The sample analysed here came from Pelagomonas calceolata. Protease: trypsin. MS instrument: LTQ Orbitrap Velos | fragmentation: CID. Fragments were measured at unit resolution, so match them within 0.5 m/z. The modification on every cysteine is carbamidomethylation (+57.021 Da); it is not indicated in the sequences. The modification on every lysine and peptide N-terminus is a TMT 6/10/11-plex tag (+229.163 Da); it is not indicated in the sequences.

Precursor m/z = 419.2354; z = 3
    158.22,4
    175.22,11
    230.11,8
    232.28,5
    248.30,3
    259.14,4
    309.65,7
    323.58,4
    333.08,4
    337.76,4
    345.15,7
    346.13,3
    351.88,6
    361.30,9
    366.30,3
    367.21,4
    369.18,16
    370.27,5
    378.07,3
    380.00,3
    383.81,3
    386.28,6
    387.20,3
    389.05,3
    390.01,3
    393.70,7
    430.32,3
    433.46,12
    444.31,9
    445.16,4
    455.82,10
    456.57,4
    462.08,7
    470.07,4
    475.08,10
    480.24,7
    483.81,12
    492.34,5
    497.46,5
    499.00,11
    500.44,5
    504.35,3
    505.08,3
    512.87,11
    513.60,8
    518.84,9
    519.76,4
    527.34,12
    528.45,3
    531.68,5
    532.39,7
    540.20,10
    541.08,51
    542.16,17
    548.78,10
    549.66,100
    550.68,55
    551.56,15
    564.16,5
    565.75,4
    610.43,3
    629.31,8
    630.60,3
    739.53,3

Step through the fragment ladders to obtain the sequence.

The 3+ precursor at m/z 419.2354 corresponds to a neutral mass of 1254.684 Da.

y series | from C-terminus | start H2O + H+ (19.018):
y1 175.22: +156.20 = R
y2 232.28: +57.06 = G
y3 369.18: +136.90 = H
y4 497.46: +128.28 = Q
y5 610.43: +112.97 = L/I
y6 739.53: +129.10 = E
Step from the last y ion to MH+: 516.16 = a gap consistent with M + R, or T + W, after taking off the terminal +229.16

Reading, N- to C-terminus: <gap 516.16>ELQHGR (unresolved stretches are given as masses). Mass does not tell L from I, so L stands for either.

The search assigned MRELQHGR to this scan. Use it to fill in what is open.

(tmt)-MR accounts for the 516.16 gap (calc. 516.305).
Peptide mass: 1254.682 Da (calculated).

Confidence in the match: firm
Fragment annotation:
- y1, 175.22
- y2, 232.28
- y3, 369.18
- y4, 497.46
- y5, 610.43
- y6, 739.53
- b1, 361.30
- b5(2+), 444.31
- b6(2+), 512.87
- b7(2+), 541.08